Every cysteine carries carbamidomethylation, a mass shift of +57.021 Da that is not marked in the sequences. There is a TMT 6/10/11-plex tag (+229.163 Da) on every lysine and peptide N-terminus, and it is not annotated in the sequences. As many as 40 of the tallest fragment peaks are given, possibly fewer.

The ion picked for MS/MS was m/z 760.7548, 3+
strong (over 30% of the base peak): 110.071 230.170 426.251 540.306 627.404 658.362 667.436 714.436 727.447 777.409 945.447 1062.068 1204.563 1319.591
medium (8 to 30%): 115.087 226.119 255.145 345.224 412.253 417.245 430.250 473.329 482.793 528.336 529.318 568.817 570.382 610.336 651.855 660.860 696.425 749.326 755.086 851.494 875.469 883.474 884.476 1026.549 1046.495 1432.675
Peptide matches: {"SITYKEEEDLTLQPR": "60%"}
Labelled peaks: [(777.409, "b9 2+"), (230.170, "cleaved tag"), (727.447, "y6"), (884.476, "b11 2+"), (755.086, "parent-NH3 3+"), (255.145, "y2-NH3"), (875.469, "y12 2+")]
Likely interfering peptide: NALVSHLDGTTPVCEDIGR [z=3] - y3 345.224, b3 528.336, b4 627.404, b5 714.436, y6 749.326, b6 851.494, y8 945.447, y9 1046.495, y11 1204.563, y12 1319.591, y13 1432.675

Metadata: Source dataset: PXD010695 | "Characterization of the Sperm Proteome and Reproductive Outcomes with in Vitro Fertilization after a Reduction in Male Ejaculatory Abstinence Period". Sample from Homo sapiens. Sample conditions: material: sperm from semen; clinical group: normal. Digestion: trypsin. Instrument: Orbitrap Fusion, HCD.